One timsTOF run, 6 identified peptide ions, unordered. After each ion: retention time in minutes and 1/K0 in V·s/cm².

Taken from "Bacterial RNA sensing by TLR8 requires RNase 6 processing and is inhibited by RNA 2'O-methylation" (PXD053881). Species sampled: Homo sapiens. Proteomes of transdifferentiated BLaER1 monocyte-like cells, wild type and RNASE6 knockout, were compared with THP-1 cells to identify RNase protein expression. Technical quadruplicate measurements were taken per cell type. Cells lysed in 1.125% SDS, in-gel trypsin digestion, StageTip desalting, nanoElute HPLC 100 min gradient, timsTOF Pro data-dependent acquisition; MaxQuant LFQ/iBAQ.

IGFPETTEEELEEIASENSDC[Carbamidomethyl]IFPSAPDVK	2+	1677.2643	90.1	1.489
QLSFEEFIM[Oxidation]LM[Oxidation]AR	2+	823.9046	85.0	1.060
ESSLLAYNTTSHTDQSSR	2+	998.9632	26.6	1.182
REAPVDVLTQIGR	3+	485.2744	54.3	0.802
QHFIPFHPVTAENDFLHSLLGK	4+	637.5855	82.2	0.934
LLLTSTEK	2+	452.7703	22.7	0.790